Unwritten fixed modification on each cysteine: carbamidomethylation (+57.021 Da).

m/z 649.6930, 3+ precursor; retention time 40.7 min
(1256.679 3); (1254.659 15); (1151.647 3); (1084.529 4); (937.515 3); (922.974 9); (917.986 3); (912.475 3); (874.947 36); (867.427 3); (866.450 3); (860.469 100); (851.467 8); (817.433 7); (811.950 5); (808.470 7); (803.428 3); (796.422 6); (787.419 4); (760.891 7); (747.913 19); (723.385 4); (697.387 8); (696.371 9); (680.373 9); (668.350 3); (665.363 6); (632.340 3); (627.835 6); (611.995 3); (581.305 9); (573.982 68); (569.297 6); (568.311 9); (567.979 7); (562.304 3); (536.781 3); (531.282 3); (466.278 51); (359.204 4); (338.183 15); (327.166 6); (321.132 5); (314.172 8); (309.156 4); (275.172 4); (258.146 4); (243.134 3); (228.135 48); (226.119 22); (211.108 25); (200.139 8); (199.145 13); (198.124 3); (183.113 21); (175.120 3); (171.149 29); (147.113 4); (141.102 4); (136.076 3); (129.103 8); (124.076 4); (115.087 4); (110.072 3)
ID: INPQTLETLEKVDYRK - very strong, 99%
PTMs: none | Theoretical neutral mass: 1946.0473 Da | Precursor mass error: +5.1 ppm | Share of listed intensity explained: 63% | Backbone bonds with an ion: 12 of 15 | Protein match: Beta,beta-carotene 15,15'-dioxygenase (BCO1, Q9HAY6) | Taxon: Homo sapiens | Observed mass: 1946.057 Da | Residues whose order the peaks leave open: L6-E7, T8-L9, Y14-R15
Identified fragments: 147.113: y1; 466.278: y3; 581.305: y4; 680.373: y5; 808.470: y6; 937.515: y7; 1151.647: y9; 697.387: y11²⁺; 747.913: y12²⁺; 811.950: y13²⁺; 860.469: y14²⁺; 573.982: y14³⁺; 611.995: y15³⁺; 228.135: b2; 796.422: b7; 129.103: y1-H2O; 632.340: y10-NH3²⁺; 803.428: y13-NH3²⁺; 851.467: y14-H2O²⁺; 211.108: b2-NH3; 200.139: a2; 198.124: int(PQ-CO); 226.119: int(PQ); 243.134: int(LE); 258.146: int(EK); 309.156: int(PQT-H2O); 327.166: int(PQT); 569.297: int(PQTLE); 136.076: imm(Y)

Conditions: Source species: Homo sapiens. The proteins underwent trypsin digestion. Ions fragmented via HCD.